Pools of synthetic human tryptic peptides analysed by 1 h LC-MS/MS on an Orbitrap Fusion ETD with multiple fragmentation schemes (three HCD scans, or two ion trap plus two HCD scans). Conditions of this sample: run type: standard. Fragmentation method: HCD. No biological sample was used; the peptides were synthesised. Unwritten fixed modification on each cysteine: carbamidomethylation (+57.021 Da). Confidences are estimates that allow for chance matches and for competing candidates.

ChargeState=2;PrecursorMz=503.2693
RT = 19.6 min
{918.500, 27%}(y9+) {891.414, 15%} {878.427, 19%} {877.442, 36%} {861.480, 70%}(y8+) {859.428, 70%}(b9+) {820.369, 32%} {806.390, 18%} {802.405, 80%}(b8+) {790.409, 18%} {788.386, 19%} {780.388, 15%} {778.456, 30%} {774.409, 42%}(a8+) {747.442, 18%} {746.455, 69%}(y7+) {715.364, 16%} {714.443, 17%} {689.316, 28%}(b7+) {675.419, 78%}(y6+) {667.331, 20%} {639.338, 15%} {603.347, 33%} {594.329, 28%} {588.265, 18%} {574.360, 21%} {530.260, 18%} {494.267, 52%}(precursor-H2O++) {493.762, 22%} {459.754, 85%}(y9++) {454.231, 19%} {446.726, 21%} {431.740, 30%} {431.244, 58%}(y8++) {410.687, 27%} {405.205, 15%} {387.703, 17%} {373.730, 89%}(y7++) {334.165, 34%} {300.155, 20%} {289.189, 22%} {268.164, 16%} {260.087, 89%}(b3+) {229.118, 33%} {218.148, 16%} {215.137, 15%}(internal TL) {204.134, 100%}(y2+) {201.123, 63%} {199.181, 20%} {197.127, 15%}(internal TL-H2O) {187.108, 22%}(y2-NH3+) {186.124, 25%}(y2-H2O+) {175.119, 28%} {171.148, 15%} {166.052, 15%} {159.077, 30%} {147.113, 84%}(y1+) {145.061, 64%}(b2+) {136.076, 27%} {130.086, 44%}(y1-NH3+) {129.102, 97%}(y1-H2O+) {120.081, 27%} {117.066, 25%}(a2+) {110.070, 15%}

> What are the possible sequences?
{"SGDATRTLGK": "99%"}

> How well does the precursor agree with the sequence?
With a calculated m/z of 503.2698, the error comes to -1.0 ppm.